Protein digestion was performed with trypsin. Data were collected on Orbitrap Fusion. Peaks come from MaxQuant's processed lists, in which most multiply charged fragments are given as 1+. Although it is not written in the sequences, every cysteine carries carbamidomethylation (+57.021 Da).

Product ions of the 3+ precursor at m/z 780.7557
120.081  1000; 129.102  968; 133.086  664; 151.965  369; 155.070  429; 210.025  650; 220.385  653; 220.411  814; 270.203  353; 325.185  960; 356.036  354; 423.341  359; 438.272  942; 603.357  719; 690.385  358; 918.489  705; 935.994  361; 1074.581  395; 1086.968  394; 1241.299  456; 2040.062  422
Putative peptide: NPIIPFIEGDGIGVDISPVM(+15.99)IK
Confidence in the match: high
Modified residues: oxidation on M20
Calculated mass: 2339.2447 Da
Intensity explained: 49%
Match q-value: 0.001
Observed mass: 2339.245 Da
Order not fixed by the main ion series: N1-I3, P5-I12, G13-V14, D15-I16, P18-K22
Fragment matches: imm. F (120.081); y1-H2O (129.102); b3 (325.185); b4 (438.272); y5 (603.357); y6 (690.385); y8 (918.489); y10 (1074.581)